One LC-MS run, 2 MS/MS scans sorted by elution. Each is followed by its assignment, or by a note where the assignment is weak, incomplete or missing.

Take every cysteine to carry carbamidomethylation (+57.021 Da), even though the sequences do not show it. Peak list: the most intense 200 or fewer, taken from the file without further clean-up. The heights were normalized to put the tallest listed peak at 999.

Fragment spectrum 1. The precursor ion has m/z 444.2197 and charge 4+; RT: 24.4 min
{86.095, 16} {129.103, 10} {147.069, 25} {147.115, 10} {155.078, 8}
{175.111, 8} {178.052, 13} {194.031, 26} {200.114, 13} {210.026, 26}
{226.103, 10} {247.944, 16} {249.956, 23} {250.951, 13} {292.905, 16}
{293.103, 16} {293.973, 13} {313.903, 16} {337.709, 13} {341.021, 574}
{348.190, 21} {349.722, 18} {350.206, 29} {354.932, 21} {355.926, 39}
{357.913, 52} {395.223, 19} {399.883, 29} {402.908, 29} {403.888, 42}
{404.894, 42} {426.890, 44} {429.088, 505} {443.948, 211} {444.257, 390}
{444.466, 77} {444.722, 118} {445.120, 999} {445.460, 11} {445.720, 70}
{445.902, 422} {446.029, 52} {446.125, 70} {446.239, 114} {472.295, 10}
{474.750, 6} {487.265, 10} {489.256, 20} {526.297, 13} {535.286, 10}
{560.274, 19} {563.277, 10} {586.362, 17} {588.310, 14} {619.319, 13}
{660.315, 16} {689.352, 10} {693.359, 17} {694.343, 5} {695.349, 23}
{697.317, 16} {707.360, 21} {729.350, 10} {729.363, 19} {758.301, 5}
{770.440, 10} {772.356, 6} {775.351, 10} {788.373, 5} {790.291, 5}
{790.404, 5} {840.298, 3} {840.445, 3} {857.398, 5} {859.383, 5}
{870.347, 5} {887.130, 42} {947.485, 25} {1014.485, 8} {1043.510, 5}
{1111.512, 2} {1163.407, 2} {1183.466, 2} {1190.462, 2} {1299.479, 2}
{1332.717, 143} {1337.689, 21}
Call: unidentified
Precursor neutral mass: 1772.850 Da

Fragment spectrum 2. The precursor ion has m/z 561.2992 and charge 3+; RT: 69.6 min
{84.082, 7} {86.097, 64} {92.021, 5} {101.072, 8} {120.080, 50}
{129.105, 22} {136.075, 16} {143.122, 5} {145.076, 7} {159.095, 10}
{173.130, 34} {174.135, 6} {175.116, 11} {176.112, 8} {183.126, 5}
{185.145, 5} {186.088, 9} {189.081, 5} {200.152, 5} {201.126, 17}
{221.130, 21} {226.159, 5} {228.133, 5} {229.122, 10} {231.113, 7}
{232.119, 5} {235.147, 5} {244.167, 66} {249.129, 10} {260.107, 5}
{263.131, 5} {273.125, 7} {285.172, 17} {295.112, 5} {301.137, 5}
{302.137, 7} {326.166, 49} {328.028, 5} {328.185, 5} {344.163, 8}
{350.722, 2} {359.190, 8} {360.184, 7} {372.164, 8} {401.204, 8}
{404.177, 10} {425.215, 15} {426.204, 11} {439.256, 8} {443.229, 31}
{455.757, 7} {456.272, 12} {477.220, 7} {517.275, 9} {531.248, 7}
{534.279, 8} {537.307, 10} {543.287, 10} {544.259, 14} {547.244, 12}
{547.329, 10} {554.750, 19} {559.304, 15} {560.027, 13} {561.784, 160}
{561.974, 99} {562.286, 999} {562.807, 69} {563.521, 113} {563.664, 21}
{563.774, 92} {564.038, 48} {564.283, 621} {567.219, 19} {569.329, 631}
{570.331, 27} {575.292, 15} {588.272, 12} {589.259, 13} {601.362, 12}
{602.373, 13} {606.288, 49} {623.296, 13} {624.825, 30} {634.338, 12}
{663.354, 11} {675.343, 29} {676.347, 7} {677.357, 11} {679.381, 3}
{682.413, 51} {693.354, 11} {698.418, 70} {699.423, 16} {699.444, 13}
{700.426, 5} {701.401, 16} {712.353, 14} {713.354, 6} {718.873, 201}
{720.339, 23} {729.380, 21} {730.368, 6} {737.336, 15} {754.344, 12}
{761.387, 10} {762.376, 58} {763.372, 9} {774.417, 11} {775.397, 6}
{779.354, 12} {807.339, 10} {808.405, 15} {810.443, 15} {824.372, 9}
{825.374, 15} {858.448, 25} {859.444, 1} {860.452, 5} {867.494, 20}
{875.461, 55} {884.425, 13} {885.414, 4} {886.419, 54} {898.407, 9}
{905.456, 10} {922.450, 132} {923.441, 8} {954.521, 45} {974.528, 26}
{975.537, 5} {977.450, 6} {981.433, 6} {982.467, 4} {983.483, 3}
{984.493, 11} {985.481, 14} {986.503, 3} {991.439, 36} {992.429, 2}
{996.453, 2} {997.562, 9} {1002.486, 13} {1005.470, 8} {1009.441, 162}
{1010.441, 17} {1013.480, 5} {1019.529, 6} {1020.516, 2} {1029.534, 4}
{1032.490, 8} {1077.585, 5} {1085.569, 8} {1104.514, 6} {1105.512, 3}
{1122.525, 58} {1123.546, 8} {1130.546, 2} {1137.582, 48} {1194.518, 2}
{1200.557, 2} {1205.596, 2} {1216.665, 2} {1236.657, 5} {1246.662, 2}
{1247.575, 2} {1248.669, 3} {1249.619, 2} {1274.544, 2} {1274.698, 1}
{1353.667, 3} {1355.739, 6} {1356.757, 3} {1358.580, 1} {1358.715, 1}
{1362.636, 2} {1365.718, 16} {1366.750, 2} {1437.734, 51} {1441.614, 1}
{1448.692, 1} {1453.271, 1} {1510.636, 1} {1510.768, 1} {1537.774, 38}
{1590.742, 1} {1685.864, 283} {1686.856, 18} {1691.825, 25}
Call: unassigned
Precursor neutral mass: 1680.876 Da
Several fragments fit a peptide of similar m/z: FTAEVYVLSKEEGGR [z=3] - 547.244 -> y5, 675.343 -> y6, 762.376 -> y7, 875.461 -> y8, 974.528 -> y9, 1137.582 -> y10, 1236.657 -> y11

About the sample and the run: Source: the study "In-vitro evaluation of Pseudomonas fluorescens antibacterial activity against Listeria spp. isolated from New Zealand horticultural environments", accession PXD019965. Taxon: Pseudomonas fluorescens. Pseudomonas fluorescens isolates from an apple packhouse that inhibit Listeria on solid media were profiled by whole-cell lysate proteomics to compare secretion system proteins, especially the type VI secretion system, among strains. Four strains were analysed. Experimental condition: material: cells; medium: BHI broth; time: 24 h growth; extract: whole-cell lysate, tryptic digest. Cleavage enzyme: trypsin. Source instrument: TripleTOF 6600.